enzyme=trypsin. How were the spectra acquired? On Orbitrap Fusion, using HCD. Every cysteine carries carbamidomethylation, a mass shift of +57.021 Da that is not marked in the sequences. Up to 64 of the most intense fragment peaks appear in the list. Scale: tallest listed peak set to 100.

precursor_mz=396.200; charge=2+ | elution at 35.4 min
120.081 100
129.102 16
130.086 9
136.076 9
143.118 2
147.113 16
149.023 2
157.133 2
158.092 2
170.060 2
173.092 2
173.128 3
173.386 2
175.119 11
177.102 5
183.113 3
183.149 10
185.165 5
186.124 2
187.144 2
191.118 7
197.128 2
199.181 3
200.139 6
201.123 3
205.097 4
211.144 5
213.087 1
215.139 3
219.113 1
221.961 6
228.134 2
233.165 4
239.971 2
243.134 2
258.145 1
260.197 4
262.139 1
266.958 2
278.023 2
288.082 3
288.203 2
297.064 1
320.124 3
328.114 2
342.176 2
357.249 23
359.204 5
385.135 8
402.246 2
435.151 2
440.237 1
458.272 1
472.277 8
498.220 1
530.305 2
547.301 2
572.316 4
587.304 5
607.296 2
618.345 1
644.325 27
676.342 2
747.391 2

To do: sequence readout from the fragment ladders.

Precursor neutral mass is 790.385 Da (m/z 396.200, charge state 2+).

Start at 19.018 (water plus a proton) and follow the y series from the C-terminus:
y1 147.113: +128.095 = K
y2 260.197: +113.084 = L/I
y3 357.249: +97.052 = P
y4 472.277: +115.028 = D
y5 587.304: +115.027 = D
y6 644.325: +57.021 = G
The last y ion falls 147.07 short of MH+, which corresponds to F

b series, reading in from the N-terminus, initial value a proton (1.007):
b2 205.097: +204.090 = tentatively F + G, order unknown
b3 320.124: +115.027 = D
b4 435.151: +115.027 = D
End of the b ladder to MH+ - H2O: 338.23 = a gap, left open

Peptide match FGDDPIK; calc. mass 790.386 Da. Telling L from I takes more than these masses.

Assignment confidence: 99%
Identified fragments:
  120.081 imm F
  129.102 y1-H2O+
  130.086 y1-NH3+
  147.113 y1+
  177.102 a2+
  183.149 internal PI-CO
  205.097 b2+
  211.144 internal PI
  213.087 internal DP
  260.197 y2+
  288.082 internal GDD
  320.124 b3+
  328.114 internal DDP
  357.249 y3+
  385.135 internal GDDP
  435.151 b4+
  472.277 y4+
  587.304 y5+
  644.325 y6+